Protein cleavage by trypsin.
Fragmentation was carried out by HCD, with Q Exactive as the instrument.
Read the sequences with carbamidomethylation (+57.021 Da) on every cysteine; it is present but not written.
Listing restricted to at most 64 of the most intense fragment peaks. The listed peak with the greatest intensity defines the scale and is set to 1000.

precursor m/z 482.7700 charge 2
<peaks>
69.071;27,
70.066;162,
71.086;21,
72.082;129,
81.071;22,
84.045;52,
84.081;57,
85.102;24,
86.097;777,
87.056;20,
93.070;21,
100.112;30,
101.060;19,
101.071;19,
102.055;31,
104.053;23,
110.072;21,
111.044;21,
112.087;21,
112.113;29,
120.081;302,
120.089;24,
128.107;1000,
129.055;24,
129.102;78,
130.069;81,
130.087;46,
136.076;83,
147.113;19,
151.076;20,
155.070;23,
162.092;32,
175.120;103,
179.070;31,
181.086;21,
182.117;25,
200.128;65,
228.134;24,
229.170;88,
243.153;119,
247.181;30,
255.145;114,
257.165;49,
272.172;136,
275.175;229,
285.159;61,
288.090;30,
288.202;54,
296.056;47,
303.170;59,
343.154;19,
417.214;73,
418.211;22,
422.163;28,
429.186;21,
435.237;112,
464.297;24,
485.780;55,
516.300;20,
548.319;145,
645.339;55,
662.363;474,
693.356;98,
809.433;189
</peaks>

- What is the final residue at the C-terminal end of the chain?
  Arginine (R).

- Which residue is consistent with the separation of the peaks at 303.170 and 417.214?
  Gap of 114.044 observed, consistent with residue mass 114.043 for asparagine (N).

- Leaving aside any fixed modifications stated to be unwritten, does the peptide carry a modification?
  Yes, list acetylation on the N-terminus.

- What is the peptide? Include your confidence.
  [Acetyl]-IFNLYPR, good

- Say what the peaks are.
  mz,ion
175.120,y1
272.172,y2
435.237,y3
548.319,y4
662.363,y5
809.433,y6
303.170,b2
417.214,b3
693.356,b5
255.145,y2-17
418.211,y3-17
645.339,y5-17
285.159,b2-18
128.107,a1
275.175,a2
228.134,internal-NL
70.066,Imm-P
86.097,Imm-L/I
87.056,Imm-N
112.087,Imm-R-17
120.081,Imm-F
136.076,Imm-Y

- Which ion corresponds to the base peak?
  mz=128.107; ion=a1; description=the first residue (I), charge 1+, minus CO